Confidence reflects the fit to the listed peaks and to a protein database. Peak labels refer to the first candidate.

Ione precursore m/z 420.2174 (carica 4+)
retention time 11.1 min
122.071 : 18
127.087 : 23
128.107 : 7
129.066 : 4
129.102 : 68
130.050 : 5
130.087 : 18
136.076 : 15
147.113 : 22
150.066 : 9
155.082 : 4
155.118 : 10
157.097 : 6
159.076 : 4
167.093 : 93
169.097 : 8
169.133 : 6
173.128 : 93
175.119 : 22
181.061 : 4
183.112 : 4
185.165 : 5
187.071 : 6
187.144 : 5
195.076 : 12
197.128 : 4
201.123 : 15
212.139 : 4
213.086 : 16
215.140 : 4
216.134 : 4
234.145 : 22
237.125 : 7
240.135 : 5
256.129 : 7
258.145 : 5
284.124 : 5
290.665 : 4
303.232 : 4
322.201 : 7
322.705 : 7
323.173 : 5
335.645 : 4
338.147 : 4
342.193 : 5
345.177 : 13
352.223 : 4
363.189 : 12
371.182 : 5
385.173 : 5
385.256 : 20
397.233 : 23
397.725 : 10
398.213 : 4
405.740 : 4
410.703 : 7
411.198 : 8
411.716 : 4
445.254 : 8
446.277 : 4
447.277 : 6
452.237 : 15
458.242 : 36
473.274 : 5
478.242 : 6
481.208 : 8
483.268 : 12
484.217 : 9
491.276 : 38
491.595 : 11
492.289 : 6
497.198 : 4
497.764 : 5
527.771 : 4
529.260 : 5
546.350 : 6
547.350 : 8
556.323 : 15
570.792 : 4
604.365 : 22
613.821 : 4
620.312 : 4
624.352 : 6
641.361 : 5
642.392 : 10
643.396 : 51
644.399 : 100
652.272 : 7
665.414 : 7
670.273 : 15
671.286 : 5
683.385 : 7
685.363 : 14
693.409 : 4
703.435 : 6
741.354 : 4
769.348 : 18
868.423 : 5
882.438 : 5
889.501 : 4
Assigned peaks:
129.102 → y1-H2O
491.276 → y4
147.113 → y1
604.365 → y5
234.145 → y2
130.087 → y1-NH3
345.177 → y3-H2O
363.189 → y3
445.254 → y8 2+
703.435 → y6
240.135 → b2-H2O
258.145 → b2
473.274 → y4-H2O
352.223 → y6 2+
159.076 → b1
889.501 → y8
216.134 → y2-H2O
Leading candidate: [+57.0215]-TVEMRDGEVIKESK
Probability correct: 0.65
Alternative assignments: TVEM[+57.0215]RDGEVIKESK (prob. 0.10)
Observed mass: 1676.840 Da

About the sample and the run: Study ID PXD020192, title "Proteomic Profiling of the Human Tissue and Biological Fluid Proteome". The sample originates from Homo sapiens. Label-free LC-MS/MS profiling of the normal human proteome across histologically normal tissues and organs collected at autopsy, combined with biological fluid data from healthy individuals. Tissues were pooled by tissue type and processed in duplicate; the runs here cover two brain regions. The sample was digested using trypsin. Recorded with HCD fragmentation (instrument: Q Exactive HF).